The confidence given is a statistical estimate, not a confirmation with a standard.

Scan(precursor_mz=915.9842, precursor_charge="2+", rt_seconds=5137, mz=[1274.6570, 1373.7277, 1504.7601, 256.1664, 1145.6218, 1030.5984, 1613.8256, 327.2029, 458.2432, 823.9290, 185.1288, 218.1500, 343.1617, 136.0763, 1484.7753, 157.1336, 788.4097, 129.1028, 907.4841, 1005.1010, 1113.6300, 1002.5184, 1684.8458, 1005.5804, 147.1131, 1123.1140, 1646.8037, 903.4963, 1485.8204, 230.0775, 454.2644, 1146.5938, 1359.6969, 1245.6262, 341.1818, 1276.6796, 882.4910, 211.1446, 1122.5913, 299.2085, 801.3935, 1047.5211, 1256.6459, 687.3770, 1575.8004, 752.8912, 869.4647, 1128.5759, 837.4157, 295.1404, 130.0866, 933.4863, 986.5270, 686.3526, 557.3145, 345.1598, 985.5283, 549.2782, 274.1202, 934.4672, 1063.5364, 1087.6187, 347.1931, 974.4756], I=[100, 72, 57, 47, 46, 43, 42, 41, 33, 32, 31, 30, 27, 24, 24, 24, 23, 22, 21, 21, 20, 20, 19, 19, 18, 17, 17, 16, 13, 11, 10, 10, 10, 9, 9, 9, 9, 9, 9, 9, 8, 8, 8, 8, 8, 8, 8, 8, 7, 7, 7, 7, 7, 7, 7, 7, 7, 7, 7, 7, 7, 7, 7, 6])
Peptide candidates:
1) ALAAMVEDLTERALEAK (almost certain)
Modifications: none; Error: -1.0 ppm; Bond coverage: 10 of 16; Source protein: Zinc finger and SCAN domain-containing protein 25 (ZSCAN25, Q6NSZ9); Protein positions: 112-128; Protein's organism: Homo sapiens; Observed mass: 1829.954 Da; Residues the ladder does not order: A1-L2, L9-L14
What each peak is: 129.1028 y1-H2O, 130.0866 y1-NH3, 147.1131 y1, 157.1336 a2, 185.1288 b2, 218.1500 y2, 256.1664 b3, 274.1202 internal AAM, 299.2085 a4, 327.2029 b4, 347.1931 y3, 458.2432 b5, 557.3145 b6, 686.3526 b7, 687.3770 y12 2+, 752.8912 y13 2+, 788.4097 y14 2+, 801.3935 b8, 823.9290 y15 2+, 907.4841 p-NH3 2+, 1030.5984 y9, 1128.5759 y10-NH3, 1145.6218 y10, 1256.6459 y11-H2O, 1274.6570 y11, 1373.7277 y12, 1484.7753 b14, 1504.7601 y13, 1575.8004 y14, 1613.8256 b15, 1684.8458 b16

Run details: In terms of species, the sample is from Homo sapiens. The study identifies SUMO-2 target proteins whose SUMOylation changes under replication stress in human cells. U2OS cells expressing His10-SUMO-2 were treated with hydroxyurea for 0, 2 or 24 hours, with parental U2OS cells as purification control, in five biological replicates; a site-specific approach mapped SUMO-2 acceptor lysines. Conditions of this sample: strain: U2OS; treatment: hydroxyurea; time: 24 h; extract: His10-SUMO-2 conjugate purification (denaturing). Enzyme used for proteolysis: trypsin. MS/MS fragmentation: HCD.